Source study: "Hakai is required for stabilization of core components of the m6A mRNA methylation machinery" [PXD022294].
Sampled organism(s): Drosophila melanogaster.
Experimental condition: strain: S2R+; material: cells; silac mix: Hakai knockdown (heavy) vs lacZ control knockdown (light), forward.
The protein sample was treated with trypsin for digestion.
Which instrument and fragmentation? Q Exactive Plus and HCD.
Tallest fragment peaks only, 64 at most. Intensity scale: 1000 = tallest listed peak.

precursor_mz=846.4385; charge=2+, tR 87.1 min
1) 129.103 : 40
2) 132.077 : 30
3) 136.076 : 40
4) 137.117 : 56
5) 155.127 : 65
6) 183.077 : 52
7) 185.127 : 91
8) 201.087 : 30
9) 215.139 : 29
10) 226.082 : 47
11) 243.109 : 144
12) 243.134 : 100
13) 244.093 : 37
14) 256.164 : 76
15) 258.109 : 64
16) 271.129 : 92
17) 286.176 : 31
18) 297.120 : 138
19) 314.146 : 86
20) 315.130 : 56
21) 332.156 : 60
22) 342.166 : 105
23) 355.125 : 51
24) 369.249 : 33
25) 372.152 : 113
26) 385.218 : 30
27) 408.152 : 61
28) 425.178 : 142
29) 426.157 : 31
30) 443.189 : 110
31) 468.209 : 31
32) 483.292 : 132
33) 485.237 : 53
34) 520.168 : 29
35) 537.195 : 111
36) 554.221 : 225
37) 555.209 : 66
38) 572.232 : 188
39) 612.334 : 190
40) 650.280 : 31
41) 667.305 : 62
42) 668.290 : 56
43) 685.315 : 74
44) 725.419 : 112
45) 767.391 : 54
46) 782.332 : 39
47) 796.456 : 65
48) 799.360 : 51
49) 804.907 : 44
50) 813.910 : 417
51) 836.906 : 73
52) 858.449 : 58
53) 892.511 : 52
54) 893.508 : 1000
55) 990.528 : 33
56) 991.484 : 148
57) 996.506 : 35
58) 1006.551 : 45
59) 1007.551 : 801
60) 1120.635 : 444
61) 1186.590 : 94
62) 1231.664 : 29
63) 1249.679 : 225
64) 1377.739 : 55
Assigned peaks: 185.127 y1 +R[Label:13C(6)15N(4)]; 256.164 y2 +A; 369.249 y3 +L; 483.292 y4 +N; 612.334 y5 +E; 725.419 y6 +L; 796.456 y7 +A; 893.508 y8 +P; 1007.551 y9 +N; 1120.635 y10 +I; 1249.679 y11 +E; 1377.739 y12 +Q; 201.087 b2 +EA; 315.130 b3 +N; 443.189 b4 +Q; 572.232 b5 +E; 685.315 b6 +I; 799.360 b7 +N; 990.528 y9-NH3; 1231.664 y11-H2O; 183.077 b2-H2O; 297.120 b3-H2O; 425.178 b4-H2O; 554.221 b5-H2O; 555.209 b5-NH3; 667.305 b6-H2O; 668.290 b6-NH3; 782.332 b7-NH3; 215.139 EI-CO internal; 226.082 EN-H2O internal; 243.109 NQ internal; 243.134 EI internal; 244.093 EN internal; 258.109 QE internal; 314.146 ANQ internal; 372.152 NQE internal; 485.237 NQEI internal
Proposed sequence: EANQEINPALENLAR[Label:13C(6)15N(4)] - confident, 99%
Mods: a heavy SILAC label on R15
Formula: C64[13C]6H116N18[15N]4O26
Calculated mass: 1690.8514 Da
Error: +6.5 ppm
Bond coverage: 13 of 14
Observed mass: 1690.862 Da
Order taken from the database: E1-A2